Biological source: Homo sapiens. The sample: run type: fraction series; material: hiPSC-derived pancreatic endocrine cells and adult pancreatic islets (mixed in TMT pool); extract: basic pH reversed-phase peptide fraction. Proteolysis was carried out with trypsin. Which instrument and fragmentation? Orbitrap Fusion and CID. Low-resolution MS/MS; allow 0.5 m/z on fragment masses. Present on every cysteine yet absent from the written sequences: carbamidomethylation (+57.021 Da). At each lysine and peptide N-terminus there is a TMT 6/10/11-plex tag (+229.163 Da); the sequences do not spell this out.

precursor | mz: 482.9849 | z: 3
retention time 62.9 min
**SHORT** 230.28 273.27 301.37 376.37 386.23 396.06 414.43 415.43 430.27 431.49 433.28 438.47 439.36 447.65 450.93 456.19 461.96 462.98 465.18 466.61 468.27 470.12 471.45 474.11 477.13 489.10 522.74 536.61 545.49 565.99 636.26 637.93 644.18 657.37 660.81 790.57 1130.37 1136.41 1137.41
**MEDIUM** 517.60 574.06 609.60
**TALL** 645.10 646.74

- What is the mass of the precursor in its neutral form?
  In daltons, 1445.933, from (m/z − 1.00728) × 3.

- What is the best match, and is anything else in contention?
  AIGWGKK
Probability: 0.99

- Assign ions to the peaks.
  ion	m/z
y1	376.37
y3 2+	396.06
y4 2+	489.10
y5 2+	517.60
y6 2+	574.06
b1	301.37
b2	414.43
b3	471.45
b6 2+	536.61
p-H2O 3+	477.13
b2 isotope	415.43

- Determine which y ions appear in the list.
  y1, y3, y4, y5 and y6.